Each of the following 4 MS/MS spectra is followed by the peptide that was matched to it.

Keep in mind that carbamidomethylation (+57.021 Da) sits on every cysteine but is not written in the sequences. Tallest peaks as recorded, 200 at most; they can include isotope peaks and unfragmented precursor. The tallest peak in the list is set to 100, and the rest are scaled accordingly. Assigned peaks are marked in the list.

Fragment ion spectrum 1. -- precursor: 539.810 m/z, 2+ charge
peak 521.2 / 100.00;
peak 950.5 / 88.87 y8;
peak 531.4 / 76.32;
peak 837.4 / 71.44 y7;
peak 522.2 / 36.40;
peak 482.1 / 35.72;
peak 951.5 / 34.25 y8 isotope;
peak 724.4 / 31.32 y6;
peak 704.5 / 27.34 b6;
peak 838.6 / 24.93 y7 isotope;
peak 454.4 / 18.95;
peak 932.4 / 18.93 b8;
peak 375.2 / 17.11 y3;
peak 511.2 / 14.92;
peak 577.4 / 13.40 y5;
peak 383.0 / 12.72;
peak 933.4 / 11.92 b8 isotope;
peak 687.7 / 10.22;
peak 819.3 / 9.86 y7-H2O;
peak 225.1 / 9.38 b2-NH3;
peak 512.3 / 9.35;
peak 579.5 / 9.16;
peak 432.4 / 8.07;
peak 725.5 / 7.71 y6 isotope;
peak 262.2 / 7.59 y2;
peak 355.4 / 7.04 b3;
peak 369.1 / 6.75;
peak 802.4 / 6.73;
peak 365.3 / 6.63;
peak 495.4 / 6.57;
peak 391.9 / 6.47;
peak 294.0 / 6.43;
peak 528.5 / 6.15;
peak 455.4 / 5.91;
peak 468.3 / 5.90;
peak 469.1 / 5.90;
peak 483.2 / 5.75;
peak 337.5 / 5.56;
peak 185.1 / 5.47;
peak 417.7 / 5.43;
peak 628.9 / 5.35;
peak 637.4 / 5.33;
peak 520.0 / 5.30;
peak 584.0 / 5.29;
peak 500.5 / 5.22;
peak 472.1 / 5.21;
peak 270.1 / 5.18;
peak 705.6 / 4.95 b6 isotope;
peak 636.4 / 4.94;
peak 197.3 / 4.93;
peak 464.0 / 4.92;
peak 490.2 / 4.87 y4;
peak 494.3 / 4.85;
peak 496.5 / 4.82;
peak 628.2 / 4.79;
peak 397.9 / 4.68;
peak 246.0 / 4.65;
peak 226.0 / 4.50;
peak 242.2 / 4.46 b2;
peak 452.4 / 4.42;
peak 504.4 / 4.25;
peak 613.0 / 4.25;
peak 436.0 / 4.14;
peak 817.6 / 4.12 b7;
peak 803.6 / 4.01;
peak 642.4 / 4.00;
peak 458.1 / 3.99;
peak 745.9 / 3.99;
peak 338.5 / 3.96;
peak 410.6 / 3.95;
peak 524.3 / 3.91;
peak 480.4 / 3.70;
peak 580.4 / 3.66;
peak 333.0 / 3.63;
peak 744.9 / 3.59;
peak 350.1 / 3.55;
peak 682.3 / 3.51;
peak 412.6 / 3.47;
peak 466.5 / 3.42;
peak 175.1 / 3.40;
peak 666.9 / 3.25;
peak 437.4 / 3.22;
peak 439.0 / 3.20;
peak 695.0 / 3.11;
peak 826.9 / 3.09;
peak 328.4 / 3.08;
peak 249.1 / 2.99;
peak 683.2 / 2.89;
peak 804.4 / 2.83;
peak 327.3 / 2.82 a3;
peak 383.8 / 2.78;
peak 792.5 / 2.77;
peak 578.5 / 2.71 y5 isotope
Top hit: KLLFSDLDK
Estimated probability: 99%
Bonds covered: 8 of 8
Observed mass: 1077.605 Da

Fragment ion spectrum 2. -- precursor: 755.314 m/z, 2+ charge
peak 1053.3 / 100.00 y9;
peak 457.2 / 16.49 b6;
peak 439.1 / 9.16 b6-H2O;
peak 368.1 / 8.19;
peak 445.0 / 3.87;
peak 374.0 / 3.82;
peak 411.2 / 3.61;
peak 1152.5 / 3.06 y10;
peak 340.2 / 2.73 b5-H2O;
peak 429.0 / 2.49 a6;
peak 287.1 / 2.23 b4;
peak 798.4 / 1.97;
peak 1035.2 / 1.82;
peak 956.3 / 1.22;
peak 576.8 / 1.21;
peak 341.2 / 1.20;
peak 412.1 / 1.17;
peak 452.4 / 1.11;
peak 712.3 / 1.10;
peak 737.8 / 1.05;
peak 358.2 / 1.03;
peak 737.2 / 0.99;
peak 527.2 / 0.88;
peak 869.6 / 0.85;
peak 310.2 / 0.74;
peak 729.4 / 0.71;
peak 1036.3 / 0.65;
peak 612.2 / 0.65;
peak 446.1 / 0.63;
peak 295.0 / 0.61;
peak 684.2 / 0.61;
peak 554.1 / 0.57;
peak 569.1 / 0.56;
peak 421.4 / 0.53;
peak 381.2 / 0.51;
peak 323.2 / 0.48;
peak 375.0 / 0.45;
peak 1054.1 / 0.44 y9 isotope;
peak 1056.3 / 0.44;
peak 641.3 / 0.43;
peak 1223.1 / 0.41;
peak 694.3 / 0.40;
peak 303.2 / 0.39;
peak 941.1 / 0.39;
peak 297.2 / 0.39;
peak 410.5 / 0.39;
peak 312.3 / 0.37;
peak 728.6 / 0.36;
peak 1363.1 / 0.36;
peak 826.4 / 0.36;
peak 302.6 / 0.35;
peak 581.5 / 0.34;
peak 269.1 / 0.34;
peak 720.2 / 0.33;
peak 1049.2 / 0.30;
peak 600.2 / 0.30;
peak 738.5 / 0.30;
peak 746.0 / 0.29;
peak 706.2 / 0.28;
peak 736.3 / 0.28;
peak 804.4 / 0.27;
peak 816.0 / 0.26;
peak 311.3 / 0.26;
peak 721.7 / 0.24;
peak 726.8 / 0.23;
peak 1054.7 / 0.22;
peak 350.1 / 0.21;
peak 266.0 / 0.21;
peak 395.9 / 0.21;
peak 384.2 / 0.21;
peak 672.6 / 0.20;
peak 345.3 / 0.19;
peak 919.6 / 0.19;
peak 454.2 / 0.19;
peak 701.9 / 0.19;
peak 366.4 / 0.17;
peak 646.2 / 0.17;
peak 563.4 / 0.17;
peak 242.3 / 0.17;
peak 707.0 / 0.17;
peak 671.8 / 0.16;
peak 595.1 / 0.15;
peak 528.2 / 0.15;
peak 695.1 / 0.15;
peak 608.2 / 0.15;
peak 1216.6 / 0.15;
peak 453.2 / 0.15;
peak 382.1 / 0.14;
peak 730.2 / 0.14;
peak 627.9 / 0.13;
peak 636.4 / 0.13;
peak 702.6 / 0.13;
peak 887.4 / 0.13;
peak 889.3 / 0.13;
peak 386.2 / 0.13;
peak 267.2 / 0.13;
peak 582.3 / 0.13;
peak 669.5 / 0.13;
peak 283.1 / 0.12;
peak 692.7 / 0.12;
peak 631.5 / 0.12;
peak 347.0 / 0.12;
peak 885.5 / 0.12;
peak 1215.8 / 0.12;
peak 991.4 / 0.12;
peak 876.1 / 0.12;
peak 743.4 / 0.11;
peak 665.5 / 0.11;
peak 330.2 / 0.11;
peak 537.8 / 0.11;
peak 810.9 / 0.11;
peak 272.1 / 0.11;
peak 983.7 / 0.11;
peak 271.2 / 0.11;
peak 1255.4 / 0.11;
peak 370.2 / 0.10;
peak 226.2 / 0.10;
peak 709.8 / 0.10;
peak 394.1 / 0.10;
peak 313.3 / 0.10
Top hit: GGGDAVPSANDDCFK
Estimated probability: 90%
Bonds covered: 3 of 14
Observed mass: 1508.613 Da

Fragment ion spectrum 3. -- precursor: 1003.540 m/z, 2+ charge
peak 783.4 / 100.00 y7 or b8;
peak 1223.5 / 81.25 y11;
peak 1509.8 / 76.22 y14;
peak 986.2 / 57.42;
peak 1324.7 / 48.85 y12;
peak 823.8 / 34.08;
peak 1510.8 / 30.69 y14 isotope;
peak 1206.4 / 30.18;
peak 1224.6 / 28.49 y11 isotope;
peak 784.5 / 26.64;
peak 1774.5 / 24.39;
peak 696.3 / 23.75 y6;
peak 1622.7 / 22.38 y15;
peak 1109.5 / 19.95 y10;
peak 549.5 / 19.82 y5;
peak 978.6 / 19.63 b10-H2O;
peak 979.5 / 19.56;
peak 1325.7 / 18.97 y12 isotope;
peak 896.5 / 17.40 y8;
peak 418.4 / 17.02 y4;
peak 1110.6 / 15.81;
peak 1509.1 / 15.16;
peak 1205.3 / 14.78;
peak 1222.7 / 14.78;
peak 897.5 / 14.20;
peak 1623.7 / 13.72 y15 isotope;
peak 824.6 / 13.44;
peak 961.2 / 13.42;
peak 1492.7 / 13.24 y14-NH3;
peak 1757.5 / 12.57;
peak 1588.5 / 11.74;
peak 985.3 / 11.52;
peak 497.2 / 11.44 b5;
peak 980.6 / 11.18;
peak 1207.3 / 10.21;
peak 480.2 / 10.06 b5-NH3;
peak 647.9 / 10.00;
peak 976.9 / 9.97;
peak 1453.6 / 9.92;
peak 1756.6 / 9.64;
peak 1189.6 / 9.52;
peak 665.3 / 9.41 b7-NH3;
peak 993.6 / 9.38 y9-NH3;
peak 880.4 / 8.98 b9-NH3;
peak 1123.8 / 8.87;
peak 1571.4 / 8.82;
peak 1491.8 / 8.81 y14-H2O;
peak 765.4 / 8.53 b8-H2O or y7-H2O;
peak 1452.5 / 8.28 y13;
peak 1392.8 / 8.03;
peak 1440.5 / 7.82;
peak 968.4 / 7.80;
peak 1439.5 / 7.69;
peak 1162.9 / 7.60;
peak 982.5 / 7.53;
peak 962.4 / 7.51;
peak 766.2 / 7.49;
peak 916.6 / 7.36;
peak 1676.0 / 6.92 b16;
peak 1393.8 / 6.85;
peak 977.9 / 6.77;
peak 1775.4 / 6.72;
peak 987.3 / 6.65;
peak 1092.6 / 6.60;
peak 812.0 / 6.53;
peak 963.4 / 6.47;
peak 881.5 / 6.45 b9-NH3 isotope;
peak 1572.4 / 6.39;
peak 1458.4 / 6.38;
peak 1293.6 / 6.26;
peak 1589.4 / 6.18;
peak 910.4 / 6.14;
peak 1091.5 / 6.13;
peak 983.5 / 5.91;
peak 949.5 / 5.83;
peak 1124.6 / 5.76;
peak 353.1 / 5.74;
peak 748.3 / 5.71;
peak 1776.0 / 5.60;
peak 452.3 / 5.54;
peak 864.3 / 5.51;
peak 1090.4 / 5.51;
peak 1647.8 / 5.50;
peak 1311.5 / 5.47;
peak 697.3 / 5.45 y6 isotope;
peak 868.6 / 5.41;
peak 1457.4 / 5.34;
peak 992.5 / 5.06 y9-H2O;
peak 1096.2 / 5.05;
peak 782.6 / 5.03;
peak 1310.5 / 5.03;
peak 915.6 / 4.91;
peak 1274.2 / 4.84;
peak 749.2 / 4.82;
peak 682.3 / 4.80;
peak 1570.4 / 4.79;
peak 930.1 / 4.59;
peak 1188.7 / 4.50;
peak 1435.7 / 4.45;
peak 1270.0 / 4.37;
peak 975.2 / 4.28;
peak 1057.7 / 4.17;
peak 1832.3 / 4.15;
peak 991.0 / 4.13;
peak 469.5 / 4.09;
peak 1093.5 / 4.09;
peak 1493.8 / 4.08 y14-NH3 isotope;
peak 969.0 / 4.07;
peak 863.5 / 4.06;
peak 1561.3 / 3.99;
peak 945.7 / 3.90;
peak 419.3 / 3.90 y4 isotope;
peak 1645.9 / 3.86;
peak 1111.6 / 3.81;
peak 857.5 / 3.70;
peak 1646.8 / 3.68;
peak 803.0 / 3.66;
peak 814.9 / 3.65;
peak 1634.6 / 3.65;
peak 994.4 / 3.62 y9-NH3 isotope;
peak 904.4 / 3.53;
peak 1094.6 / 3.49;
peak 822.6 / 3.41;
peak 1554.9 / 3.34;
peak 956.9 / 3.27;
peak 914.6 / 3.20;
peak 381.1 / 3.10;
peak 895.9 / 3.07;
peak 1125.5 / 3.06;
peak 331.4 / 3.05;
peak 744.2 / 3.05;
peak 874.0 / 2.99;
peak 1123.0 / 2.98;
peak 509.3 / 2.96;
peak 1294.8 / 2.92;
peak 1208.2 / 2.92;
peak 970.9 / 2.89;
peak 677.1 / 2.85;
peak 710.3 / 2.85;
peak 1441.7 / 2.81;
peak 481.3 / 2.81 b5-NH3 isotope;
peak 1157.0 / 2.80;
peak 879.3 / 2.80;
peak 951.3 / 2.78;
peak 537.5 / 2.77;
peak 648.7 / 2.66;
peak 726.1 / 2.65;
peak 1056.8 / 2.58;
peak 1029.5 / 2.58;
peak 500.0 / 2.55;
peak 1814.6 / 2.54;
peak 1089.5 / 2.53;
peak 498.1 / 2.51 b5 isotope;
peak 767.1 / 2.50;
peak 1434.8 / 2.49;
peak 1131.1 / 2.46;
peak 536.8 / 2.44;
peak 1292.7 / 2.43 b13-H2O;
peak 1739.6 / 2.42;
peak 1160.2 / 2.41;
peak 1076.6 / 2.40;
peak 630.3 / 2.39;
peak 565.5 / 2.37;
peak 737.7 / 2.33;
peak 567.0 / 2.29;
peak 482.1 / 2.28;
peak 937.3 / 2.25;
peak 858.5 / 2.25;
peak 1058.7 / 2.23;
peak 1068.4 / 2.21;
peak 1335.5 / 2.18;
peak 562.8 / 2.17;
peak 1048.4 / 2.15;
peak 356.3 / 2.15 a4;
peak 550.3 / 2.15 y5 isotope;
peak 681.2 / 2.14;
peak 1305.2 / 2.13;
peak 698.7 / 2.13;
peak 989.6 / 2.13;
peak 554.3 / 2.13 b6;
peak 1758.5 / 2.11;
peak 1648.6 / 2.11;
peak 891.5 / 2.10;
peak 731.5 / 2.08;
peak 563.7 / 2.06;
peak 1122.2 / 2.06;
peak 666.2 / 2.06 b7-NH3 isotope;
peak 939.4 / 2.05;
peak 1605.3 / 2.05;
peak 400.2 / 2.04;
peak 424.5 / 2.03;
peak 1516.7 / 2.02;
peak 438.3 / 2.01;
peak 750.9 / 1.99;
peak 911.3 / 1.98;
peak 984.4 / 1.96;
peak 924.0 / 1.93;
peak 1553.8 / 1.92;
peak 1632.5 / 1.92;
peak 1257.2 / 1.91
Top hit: VGNILGQTNVNISFMSVGR
Estimated probability: 99%
Bonds covered: 11 of 18
Observed mass: 2005.065 Da

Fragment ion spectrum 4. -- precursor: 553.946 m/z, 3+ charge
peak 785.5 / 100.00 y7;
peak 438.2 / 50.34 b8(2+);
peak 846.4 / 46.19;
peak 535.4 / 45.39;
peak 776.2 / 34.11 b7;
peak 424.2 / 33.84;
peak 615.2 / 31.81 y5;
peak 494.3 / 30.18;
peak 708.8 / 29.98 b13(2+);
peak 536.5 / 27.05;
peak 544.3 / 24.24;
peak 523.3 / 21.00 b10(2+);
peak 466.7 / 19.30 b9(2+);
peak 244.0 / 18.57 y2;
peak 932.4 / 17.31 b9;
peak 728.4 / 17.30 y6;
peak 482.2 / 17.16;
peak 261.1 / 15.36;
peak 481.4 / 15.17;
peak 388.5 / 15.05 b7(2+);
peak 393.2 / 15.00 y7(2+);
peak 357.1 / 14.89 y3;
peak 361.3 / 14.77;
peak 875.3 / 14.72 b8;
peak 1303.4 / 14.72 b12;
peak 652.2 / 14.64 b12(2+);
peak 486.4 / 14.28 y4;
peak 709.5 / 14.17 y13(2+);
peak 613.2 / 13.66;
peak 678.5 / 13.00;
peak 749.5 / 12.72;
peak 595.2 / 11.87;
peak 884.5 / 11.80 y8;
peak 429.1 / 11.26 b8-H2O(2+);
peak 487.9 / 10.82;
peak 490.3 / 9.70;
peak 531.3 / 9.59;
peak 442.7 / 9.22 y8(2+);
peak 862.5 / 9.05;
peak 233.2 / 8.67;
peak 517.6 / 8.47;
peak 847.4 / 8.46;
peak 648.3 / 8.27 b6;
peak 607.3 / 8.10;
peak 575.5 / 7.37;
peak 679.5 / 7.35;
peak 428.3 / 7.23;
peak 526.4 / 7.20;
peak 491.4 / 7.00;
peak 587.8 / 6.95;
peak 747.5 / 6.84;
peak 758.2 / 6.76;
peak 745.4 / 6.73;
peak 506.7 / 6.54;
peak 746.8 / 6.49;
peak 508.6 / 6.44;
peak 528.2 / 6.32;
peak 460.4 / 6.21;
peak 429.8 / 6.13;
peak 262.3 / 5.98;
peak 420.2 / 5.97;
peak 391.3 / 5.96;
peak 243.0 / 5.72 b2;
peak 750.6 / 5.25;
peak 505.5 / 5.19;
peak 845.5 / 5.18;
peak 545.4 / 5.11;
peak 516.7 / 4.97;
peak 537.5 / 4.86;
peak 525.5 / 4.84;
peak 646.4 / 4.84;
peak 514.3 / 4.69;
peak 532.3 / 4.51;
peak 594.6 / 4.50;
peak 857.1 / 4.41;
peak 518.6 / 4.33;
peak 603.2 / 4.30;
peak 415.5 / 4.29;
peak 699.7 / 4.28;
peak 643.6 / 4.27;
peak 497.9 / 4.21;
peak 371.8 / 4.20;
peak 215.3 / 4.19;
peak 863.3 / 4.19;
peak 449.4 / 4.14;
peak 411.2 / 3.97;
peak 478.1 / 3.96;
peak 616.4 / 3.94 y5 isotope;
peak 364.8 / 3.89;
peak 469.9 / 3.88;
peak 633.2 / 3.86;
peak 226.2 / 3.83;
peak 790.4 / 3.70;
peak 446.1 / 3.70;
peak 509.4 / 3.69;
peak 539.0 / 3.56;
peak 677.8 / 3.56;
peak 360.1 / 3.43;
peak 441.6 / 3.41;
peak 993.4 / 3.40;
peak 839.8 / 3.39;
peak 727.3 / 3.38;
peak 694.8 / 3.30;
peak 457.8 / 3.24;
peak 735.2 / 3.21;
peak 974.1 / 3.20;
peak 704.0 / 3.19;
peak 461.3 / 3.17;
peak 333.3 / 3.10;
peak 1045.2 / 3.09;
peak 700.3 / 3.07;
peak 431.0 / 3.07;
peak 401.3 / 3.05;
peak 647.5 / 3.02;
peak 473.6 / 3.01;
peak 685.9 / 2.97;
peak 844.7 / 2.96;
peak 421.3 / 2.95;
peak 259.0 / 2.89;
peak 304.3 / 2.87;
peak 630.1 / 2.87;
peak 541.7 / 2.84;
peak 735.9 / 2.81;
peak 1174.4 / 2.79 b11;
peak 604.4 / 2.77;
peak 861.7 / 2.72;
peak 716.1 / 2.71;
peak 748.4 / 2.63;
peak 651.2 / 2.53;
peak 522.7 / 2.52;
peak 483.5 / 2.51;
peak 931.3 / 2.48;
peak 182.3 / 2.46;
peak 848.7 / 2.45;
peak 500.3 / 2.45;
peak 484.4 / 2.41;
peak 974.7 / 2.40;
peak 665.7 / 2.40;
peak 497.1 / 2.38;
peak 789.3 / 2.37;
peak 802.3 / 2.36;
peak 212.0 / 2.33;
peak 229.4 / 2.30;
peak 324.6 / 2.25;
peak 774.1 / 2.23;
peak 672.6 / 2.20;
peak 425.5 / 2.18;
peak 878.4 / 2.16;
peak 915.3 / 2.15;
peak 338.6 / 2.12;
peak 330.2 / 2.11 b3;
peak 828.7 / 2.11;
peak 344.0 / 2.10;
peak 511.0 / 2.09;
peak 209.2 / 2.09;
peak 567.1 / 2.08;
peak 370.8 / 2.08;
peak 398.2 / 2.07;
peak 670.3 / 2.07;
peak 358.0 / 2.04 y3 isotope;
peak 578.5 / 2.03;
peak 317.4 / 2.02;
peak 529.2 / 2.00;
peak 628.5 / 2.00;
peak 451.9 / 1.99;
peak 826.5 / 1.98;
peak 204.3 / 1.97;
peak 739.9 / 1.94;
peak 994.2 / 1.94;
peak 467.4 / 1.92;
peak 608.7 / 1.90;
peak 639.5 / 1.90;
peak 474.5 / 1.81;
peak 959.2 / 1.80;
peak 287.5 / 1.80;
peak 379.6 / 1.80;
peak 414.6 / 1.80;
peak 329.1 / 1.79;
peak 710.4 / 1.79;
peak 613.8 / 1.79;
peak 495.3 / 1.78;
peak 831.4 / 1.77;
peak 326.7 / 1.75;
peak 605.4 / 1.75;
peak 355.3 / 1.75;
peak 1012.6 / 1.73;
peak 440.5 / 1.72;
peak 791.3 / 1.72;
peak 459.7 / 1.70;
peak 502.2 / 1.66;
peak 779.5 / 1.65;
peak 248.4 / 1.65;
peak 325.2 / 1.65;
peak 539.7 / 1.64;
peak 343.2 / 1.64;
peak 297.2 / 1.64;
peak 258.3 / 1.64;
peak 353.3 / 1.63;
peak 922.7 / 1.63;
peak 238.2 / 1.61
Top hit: IESTGCQVGLEELPK
Estimated probability: 99%
Bonds covered: 10 of 14
Observed mass: 1658.816 Da

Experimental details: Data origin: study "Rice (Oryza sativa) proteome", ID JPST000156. Sample origin: Oryza sativa. The sample was digested using trypsin. MS instrument: LTQ Orbitrap. The fragment scans are low resolution (about ±0.5 m/z).